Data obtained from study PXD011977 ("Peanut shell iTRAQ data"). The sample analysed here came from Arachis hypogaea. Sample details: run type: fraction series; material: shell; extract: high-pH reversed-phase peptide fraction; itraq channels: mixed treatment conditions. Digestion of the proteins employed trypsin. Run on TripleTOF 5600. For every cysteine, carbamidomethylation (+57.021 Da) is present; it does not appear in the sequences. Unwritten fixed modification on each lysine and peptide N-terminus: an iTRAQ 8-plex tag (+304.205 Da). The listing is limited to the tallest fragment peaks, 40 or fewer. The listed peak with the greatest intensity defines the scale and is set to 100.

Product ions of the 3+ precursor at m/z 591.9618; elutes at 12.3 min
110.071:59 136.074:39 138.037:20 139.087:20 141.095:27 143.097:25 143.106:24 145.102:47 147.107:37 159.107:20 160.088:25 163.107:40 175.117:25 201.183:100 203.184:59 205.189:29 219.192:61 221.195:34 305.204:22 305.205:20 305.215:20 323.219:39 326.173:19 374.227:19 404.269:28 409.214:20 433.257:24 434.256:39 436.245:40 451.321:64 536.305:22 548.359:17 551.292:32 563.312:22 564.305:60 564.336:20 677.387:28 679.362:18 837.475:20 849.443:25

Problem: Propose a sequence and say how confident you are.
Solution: MQISESDQAAAYR (prob. 99%)

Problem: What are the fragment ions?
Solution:
mz,ion
175.117,y1
409.214,y3
551.292,y5
436.245,b1
564.305,b2
677.387,b3
536.305,a2
136.074,imm. Y

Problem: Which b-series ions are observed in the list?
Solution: b1, b2 and b3.

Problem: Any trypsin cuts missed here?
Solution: No missed cleavages.